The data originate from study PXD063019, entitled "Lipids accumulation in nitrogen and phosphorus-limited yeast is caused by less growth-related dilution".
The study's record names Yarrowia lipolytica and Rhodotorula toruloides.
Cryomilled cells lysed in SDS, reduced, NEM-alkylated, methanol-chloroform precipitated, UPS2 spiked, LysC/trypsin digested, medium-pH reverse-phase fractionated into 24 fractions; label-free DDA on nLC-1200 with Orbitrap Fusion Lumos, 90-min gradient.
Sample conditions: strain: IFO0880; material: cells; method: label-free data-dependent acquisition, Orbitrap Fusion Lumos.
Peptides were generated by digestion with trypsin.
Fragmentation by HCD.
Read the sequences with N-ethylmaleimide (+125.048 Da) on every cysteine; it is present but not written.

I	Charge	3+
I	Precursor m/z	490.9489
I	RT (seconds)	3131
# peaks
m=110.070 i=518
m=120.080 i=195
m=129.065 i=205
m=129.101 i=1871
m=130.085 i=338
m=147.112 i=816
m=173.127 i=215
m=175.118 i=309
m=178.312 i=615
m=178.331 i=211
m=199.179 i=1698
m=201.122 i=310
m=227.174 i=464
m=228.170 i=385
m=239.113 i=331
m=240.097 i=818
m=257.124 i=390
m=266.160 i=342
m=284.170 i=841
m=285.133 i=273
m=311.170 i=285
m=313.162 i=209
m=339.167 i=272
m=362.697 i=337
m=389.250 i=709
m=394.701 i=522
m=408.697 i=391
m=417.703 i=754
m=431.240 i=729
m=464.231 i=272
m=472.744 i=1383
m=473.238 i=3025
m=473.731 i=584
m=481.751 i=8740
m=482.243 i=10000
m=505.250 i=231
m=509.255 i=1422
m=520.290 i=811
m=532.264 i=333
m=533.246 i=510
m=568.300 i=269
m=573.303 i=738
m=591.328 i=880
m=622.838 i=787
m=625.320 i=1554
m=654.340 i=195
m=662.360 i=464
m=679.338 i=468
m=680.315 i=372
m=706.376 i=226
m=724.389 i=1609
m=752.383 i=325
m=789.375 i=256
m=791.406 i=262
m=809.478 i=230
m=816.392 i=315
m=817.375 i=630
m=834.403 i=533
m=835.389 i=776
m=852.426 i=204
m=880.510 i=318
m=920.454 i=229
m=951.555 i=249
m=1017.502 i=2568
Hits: {"LIVKPEQ(+0.98)AAMTIR": "99%"}
Calculated monoisotopic mass: 1469.8276 Da; Mass error: -1.8 ppm; Bonds covered: 10 of 12; Neutral mass: 1469.825 Da
Peaks accounted for:
175.118	y1
389.250	y3
520.290	y4
591.328	y5
662.360	y6
791.406	y7
920.454	y8
1017.502	y9
509.255	y9++
573.303	y10++
622.838	y11++
227.174	b2
809.478	b7
880.510	b8
951.555	b9
199.179	a2